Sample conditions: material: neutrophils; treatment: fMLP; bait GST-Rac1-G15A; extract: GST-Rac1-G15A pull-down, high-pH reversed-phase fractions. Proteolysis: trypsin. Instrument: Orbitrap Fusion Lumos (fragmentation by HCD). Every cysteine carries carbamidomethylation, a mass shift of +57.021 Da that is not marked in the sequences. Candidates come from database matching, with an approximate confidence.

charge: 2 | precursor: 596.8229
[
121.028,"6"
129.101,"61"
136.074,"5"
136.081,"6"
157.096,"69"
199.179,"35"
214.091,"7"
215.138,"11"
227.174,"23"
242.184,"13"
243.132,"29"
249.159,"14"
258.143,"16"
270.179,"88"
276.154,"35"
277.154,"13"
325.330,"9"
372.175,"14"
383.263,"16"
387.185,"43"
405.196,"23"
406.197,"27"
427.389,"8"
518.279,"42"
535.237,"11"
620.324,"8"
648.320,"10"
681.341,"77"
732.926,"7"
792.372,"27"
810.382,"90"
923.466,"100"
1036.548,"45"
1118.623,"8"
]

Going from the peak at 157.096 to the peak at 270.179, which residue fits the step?
With a residue mass of 113.084, leucine or isoleucine (L/I) matches the gap of 113.083.

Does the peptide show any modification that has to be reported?
Affirmative: carbamylation on the N-terminus.

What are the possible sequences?
(+43.01)-LLLEYLEEK
Match probability: 90%

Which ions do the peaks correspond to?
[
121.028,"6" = n/a
129.101,"61" = a1
136.074,"5" = imm Y
136.081,"6" = n/a
157.096,"69" = b1
199.179,"35" = internal LL-CO
214.091,"7" = n/a
215.138,"11" = internal LE-CO
227.174,"23" = internal LL
242.184,"13" = a2
243.132,"29" = internal LE
249.159,"14" = internal YL-CO
258.143,"16" = y2-H2O
270.179,"88" = b2
276.154,"35" = y2
277.154,"13" = internal YL
325.330,"9" = n/a
372.175,"14" = internal LEE
383.263,"16" = b3
387.185,"43" = y3-H2O
405.196,"23" = y3
406.197,"27" = internal LEY
427.389,"8" = n/a
518.279,"42" = y4
535.237,"11" = internal EYLE
620.324,"8" = n/a
648.320,"10" = n/a
681.341,"77" = y5
732.926,"7" = n/a
792.372,"27" = y6-H2O
810.382,"90" = y6
923.466,"100" = y7
1036.548,"45" = y8
1118.623,"8" = n/a
]